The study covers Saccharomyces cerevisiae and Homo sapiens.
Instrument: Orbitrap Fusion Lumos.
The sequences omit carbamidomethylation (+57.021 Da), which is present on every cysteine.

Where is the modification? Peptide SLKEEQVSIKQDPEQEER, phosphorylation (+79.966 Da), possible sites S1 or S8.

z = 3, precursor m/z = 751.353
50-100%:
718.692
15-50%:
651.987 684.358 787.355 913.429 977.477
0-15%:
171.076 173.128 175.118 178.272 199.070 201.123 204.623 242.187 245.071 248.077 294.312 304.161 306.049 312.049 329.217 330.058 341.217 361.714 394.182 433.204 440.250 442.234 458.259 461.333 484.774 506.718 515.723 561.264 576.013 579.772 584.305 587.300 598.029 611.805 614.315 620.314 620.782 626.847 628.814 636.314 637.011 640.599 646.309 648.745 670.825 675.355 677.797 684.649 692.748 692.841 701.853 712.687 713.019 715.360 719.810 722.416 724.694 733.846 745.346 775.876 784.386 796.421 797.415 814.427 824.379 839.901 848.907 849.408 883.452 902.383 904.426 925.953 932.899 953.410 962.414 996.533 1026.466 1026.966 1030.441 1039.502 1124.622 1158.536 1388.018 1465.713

So it is S8: SLKEEQVS[Phospho]IKQDPEQEER. On the basis of b2 at 201.123, b4 at 458.259 and y15++ at 962.414, the site that fits is S8, not S1.

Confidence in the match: 0.99
Interpreted peaks:
mz,ion
718.692,precursor-H3PO4+++
787.355,y6
913.429,y15-H3PO4++
684.358,b12-H3PO4++
977.477,y16-H3PO4++
1030.441,y8
902.383,y7
173.128,a2
849.408,y14-H3PO4++ M+1
996.533,b9-H3PO4
458.259,b4
848.907,y14-H3PO4++
304.161,y2
1026.966,y16++ M+1
579.772,y9++
684.649,y16+++
784.386,y13-H3PO4++
394.182,y6++
201.123,b2
962.414,y15++
1158.536,y9
1026.466,y16++
587.300,b5
715.360,b6
626.847,b11-H3PO4++
796.421,b7-H2O
670.825,y11-H3PO4++
636.314,y10++
1124.622,b10-H3PO4
719.810,y11++
561.264,y4
797.415,b7-H2O M+1
175.118,y1
440.250,b4-H2O
953.410,y15-H2O++
925.953,b16-H3PO4++
242.187,internal-LK
814.427,b7
745.346,precursor-H2O+++
329.217,b3
433.204,y3
883.452,b8-H3PO4
515.723,y8++
506.718,y8-H2O++
611.805,b10++